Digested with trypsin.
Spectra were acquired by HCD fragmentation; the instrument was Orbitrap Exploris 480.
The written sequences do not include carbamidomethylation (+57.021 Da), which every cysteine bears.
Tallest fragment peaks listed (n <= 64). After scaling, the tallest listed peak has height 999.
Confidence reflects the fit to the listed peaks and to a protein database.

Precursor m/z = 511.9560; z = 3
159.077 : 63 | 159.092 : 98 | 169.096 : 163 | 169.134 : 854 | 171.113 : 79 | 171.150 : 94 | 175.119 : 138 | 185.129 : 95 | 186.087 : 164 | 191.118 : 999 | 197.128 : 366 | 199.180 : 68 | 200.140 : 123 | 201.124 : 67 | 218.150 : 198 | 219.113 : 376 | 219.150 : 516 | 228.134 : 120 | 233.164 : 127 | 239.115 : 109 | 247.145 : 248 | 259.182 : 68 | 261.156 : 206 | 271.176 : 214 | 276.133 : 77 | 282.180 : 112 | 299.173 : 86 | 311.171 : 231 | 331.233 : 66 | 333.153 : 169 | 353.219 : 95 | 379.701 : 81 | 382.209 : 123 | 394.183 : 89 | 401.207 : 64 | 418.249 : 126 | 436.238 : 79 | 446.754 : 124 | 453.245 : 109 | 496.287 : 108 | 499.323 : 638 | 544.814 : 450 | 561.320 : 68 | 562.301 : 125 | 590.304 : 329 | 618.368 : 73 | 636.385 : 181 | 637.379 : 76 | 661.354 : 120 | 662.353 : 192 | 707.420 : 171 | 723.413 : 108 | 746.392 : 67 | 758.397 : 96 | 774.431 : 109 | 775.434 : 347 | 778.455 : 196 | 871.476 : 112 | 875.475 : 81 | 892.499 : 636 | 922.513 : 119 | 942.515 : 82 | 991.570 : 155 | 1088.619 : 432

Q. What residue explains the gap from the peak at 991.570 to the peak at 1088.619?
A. The spacing of 97.049 matches proline (P), whose residue mass is 97.053.

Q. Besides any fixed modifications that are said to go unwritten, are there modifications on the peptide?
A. Negative.

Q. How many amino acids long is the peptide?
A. It contains 16 residues.

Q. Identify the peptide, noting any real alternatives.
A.
1) FAGGIPVNAAHPALAK | 0.99

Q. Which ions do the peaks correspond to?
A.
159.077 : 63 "?" | 159.092 : 98 "?" | 169.096 : 163 "internal-PA" | 169.134 : 854 "internal-PV-CO" | 171.113 : 79 "internal-GI" | 171.150 : 94 "?" | 175.119 : 138 "?" | 185.129 : 95 "internal-AL" | 186.087 : 164 "internal-NA" | 191.118 : 999 "a2" | 197.128 : 366 "internal-PV" | 199.180 : 68 "?" | 200.140 : 123 "y2-H2O" | 201.124 : 67 "y2-NH3" | 218.150 : 198 "y2" | 219.113 : 376 "b2" | 219.150 : 516 "?" | 228.134 : 120 "internal-GGI" | 233.164 : 127 "?" | 239.115 : 109 "?" | 247.145 : 248 "?" | 259.182 : 68 "?" | 261.156 : 206 "?" | 271.176 : 214 "?" | 276.133 : 77 "b3" | 282.180 : 112 "internal-PAL" | 299.173 : 86 "internal-AGGI" | 311.171 : 231 "internal-PVN" | 331.233 : 66 "y3" | 333.153 : 169 "b4" | 353.219 : 95 "internal-PALA" | 379.701 : 81 "?" | 382.209 : 123 "internal-PVNA" | 394.183 : 89 "internal-NAAH" | 401.207 : 64 "?" | 418.249 : 126 "?" | 436.238 : 79 "?" | 446.754 : 124 "y9++" | 453.245 : 109 "internal-PVNAA" | 496.287 : 108 "y10++" | 499.323 : 638 "y5" | 544.814 : 450 "y11++" | 561.320 : 68 "?" | 562.301 : 125 "?" | 590.304 : 329 "internal-PVNAAH" | 618.368 : 73 "?" | 636.385 : 181 "y6" | 637.379 : 76 "?" | 661.354 : 120 "?" | 662.353 : 192 "?" | 707.420 : 171 "y7" | 723.413 : 108 "?" | 746.392 : 67 "?" | 758.397 : 96 "?" | 774.431 : 109 "?" | 775.434 : 347 "?" | 778.455 : 196 "y8" | 871.476 : 112 "?" | 875.475 : 81 "y9-NH3" | 892.499 : 636 "y9" | 922.513 : 119 "?" | 942.515 : 82 "?" | 991.570 : 155 "y10" | 1088.619 : 432 "y11"

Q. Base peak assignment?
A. m/z 191.118: a2, the first 2 residues (FA), charge 1+, minus CO.

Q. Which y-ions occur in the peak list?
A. y2, y3, y5, y6, y7, y8, y9, y10 and y11.

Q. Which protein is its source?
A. ABC transporter (Rmet_3890, Q1LGG8), residues 216 to 231.